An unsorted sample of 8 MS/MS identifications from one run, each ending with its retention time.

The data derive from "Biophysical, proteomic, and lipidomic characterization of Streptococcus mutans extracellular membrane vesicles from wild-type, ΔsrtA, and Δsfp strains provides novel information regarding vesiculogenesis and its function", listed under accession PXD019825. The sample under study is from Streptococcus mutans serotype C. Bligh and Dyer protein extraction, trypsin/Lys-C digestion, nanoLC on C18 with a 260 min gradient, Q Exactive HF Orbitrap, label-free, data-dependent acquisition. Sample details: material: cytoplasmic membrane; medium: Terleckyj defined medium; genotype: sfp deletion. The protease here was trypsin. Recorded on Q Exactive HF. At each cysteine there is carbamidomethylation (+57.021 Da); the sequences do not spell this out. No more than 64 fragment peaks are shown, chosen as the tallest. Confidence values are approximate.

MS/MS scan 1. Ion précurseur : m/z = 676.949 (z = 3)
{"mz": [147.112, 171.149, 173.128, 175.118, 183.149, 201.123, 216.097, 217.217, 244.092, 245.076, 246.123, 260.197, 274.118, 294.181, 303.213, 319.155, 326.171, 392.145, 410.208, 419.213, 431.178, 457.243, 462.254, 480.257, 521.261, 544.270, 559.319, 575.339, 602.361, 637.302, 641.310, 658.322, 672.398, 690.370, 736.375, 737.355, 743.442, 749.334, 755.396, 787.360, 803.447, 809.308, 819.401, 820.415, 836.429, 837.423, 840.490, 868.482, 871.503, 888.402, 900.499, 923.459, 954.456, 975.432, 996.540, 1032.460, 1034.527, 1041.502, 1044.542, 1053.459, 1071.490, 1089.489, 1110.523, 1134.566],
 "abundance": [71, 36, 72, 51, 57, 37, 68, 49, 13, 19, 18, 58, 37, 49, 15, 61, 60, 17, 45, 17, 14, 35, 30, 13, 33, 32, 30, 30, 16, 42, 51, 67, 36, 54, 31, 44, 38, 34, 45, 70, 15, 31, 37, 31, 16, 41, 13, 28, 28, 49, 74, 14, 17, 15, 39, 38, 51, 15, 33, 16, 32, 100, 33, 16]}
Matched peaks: 147.11 y1; 294.18 y2; 457.24 y3; 544.27 y4; 658.32 y5; 787.36 y6; 888.40 y7; 975.43 y8; 1032.46 y9; 1089.49 y10; 216.10 b2; 809.31 b7; 392.15 int DEF
Assignment: TNMDEFAMGGSTENSYFK [99%]
RT (min): 80.0

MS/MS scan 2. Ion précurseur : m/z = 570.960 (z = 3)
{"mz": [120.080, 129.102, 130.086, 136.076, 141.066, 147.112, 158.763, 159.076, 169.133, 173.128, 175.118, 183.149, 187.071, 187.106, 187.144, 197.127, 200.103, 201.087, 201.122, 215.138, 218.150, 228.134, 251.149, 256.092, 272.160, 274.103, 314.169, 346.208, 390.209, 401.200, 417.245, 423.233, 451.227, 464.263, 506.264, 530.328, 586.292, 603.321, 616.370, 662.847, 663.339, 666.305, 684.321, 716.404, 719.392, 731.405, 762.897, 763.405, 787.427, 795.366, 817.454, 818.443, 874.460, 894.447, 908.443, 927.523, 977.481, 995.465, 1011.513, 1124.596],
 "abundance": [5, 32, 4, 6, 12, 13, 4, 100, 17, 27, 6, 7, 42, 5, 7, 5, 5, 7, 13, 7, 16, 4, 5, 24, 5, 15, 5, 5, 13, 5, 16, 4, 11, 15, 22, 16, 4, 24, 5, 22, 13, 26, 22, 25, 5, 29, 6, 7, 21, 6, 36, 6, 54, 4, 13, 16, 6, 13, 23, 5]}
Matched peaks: 147.11 y1; 218.15 y2; 346.21 y3; 417.25 y4; 530.33 y5; 716.40 y7; 787.43 y8; 874.46 y9; 1011.51 y10; 506.26 y10++; 1124.60 y11; 662.85 y13++; 719.39 y14++; 762.90 y15++; 187.07 b2; 274.10 b3; 995.47 b10; 129.10 y1-H2O; 130.09 y1-NH3; 201.12 y2-NH3; 256.09 b3-H2O; 977.48 b10-H2O; 159.08 a2; 200.10 int AQ; 201.09 int AE; 251.15 int LH; 272.16 int ASL; 314.17 int LAE; 401.20 int SLAE; 451.23 int AELH; 763.41 y15++ 13C
Assignment: DASLAELHSAADIAQAK [99%]
Probable co-eluting peptide: HGLTMGSPITLNVTNR, 3+, precursor 570.97. Ions: 175.12 y1; 390.21 y3; 603.32 y5; 817.45 y7; 894.45 b9
RT (min): 61.3

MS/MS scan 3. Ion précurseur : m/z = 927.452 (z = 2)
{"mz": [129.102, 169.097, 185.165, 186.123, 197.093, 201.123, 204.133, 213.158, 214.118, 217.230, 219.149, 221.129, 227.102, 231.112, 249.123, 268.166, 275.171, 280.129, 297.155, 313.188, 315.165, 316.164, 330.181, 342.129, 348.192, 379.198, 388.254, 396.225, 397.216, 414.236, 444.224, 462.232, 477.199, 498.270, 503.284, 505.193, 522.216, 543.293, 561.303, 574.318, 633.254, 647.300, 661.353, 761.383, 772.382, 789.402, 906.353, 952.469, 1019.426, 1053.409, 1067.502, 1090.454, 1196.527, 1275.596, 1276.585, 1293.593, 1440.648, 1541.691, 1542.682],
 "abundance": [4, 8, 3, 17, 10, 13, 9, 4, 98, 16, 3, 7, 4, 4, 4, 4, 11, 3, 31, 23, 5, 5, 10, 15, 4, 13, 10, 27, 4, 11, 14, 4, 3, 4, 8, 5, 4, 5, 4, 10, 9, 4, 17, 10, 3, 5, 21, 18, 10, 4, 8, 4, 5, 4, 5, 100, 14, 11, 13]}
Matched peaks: 204.13 y2; 275.17 y3; 388.25 y4; 503.28 y5; 574.32 y6; 661.35 y7; 789.40 y8; 952.47 y9; 1067.50 y10; 1196.53 y11; 1293.59 y12; 647.30 y12++; 1440.65 y13; 1541.69 y14; 214.12 b2; 313.19 b3; 414.24 b4; 561.30 b5; 129.10 y1-H2O; 772.38 y8-NH3; 1275.60 y12-H2O; 1276.59 y12-NH3; 197.09 b2-NH3; 396.23 b4-H2O; 397.22 b4-NH3; 543.29 b5-H2O; 186.12 a2; 201.12 int VT; 221.13 int TF-CO; 227.10 int PE; 231.11 int TF-H2O; 249.12 int TF; 297.16 int NVT-H2O; 315.17 int NVT; 330.18 int VTF-H2O; 342.13 int PED; 348.19 int VTF; 462.23 int NVTF; 505.19 int PEDY; 633.25 int PEDYQ; 1542.68 y14 13C
Assignment: VNVTFPEDYQSADLAGK [99%]
RT (min): 73.7

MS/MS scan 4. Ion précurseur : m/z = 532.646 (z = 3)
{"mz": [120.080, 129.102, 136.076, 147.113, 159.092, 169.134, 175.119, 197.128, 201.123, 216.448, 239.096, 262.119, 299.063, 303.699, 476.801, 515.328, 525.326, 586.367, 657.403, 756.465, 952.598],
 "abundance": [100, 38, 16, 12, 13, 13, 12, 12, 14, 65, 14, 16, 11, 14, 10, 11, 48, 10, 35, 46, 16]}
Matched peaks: 175.12 y1; 515.33 y4; 586.37 y5; 657.40 y6; 756.47 y7; 952.60 y9; 476.80 y9++; 525.33 y10++; 262.12 b3; 169.13 int VP-CO; 197.13 int VP; 120.08 imm(F)
Assignment: GGFVSVPPVVAANLLR [99%]
RT (min): 104.0

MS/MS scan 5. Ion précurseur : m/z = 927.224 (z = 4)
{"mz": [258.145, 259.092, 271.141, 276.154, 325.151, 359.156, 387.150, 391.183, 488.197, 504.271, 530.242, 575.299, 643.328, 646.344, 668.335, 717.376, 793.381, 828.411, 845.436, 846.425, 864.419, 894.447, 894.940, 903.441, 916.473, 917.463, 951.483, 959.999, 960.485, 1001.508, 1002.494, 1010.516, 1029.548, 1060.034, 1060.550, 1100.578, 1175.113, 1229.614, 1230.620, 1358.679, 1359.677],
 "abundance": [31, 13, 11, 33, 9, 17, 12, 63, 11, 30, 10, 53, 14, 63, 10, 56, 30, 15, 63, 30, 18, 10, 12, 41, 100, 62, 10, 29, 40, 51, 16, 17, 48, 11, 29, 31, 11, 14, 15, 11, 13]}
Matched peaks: 276.15 y2; 391.18 y3; 504.27 y4; 575.30 y5; 646.34 y6; 717.38 y7; 845.44 y8; 916.47 y9; 1029.55 y10; 1100.58 y11; 1229.61 y12; 1358.68 y13; 894.45 y17++; 530.24 b5; 643.33 b6; 903.44 b16++; 960.00 b17++; 1010.52 b18++; 1060.03 b19++; 258.15 y2-H2O; 828.41 y8-NH3; 894.94 b16-NH3++; 951.48 b17-NH3++; 1001.51 b18-H2O++; 1230.62 b22-NH3++; 259.09 int EE; 271.14 int AQA; 359.16 int TQE; 387.15 int QEE; 488.20 int TQEE; 1359.68 y13 13C
Assignment: ATLEDIKEREETVGSFITVTQEEALAQAAAIDEK [99%]
RT (min): 127.3

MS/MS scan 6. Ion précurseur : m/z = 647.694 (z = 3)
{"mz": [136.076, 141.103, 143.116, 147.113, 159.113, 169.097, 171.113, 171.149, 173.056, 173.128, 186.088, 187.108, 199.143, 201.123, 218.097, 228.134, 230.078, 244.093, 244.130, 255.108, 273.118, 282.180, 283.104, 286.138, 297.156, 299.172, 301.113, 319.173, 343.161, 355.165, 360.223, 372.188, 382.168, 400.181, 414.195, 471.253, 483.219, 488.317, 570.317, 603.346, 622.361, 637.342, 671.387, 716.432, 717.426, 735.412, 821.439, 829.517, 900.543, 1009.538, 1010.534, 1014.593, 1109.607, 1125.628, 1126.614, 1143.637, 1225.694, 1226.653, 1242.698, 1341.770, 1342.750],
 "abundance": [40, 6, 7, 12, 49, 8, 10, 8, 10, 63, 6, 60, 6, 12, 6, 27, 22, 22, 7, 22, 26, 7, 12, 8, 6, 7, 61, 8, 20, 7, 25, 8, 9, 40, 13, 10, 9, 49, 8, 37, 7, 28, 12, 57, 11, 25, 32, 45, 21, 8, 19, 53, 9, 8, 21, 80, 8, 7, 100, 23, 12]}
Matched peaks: 147.11 y1; 360.22 y3; 488.32 y4; 603.35 y5; 716.43 y6; 829.52 y7; 900.54 y8; 1014.59 y9; 1143.64 y10; 1242.70 y11; 1341.77 y12; 671.39 y12++; 735.41 y14++; 821.44 y16++; 187.11 b2; 1125.63 y10-H2O; 1126.61 y10-NH3; 1225.69 y11-NH3; 169.10 b2-H2O; 282.18 b3-H2O; 159.11 a2; 143.12 int IG-CO; 171.11 int IG; 171.15 int VV-CO; 173.06 int GD; 173.13 int SI-CO; 186.09 int NA; 199.14 int VV; 201.12 int SI; 228.13 int GAV; 230.08 int GDG; 244.09 int EN; 244.13 int DK; 286.14 int IGD; 299.17 int NAI; 301.11 int GDGA; 343.16 int VEN; 414.20 int VENA; 471.25 int LDKN
Assignment: VSIGDGAVVENAILDKNVK [99%]
RT (min): 72.8

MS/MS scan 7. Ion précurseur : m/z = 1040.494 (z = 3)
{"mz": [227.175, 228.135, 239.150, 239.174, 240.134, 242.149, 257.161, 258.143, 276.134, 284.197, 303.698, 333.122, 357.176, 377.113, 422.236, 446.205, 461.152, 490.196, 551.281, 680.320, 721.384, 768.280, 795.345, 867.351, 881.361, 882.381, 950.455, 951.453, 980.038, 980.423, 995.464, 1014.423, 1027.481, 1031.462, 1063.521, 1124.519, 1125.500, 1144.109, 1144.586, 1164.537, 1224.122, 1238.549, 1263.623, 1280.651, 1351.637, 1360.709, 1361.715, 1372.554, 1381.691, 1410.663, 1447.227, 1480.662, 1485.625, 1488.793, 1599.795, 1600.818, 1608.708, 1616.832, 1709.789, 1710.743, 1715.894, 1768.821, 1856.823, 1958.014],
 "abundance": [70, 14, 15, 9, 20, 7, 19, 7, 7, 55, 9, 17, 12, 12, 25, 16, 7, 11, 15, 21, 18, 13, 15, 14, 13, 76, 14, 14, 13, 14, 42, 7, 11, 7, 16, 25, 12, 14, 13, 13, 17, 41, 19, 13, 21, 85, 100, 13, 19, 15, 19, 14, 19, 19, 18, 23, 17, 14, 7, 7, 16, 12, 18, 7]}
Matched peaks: 422.24 y3; 551.28 y4; 680.32 y5; 795.35 y6; 882.38 y7; 995.46 y8; 1124.52 y9; 1238.55 y10; 1351.64 y11; 1480.66 y12; 1608.71 y14; 1709.79 y15; 1856.82 y16; 284.20 b3; 1027.48 b10; 1164.54 b11; 1263.62 b12; 1410.66 b13; 1768.82 b17; 257.16 y2-H2O; 258.14 y2-NH3; 357.18 int ELN
Assignment: LGIIDDDGIDHVFTGAELNELSDEEFQK [99%]
Probable co-eluting peptide: IIMSNLCSEILQVQKPSLINDAQEFVK, 3+, precursor 1039.88. Ions: 227.18 b2; 721.38 y6; 950.46 y8; 1360.71 y12; 1488.79 y13
RT (min): 118.7

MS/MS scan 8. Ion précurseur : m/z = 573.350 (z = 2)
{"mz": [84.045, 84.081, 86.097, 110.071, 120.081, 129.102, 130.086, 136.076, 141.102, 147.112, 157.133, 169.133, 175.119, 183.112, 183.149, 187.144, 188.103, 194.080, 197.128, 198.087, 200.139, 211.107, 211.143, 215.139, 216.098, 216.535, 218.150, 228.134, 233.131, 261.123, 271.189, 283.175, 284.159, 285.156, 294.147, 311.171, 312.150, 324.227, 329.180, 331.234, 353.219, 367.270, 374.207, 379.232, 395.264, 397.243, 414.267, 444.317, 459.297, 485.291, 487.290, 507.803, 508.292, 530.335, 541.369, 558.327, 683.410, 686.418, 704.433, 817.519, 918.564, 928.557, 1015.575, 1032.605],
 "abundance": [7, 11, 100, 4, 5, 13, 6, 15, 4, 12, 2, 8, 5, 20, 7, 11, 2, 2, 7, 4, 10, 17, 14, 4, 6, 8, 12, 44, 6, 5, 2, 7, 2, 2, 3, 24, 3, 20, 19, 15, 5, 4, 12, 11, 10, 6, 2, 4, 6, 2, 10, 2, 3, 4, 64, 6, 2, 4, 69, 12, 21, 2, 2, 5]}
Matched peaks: 147.11 y1; 218.15 y2; 331.23 y3; 444.32 y4; 541.37 y5; 271.19 y5++; 704.43 y6; 817.52 y7; 918.56 y8; 1032.61 y9; 228.13 b2; 329.18 b3; 129.10 y1-H2O; 130.09 y1-NH3; 1015.58 y9-NH3; 507.80 y9-H2O++; 508.29 y9-NH3++; 211.11 b2-NH3; 311.17 b3-H2O; 200.14 a2; 183.15 int PL-CO; 187.14 int TI-CO; 188.10 int NT-CO; 197.13 int TI-H2O; 198.09 int NT-H2O; 211.14 int PL; 215.14 int TI; 216.10 int NT; 261.12 int YP; 324.23 int PLL; 374.21 int IYP; 395.26 int PLLA; 487.29 int IYPL; 84.08 imm(K-NH3); 86.10 imm(L/I); 136.08 imm(Y)
Assignment: LNTIYPLLAK [99%]
RT (min): 70.6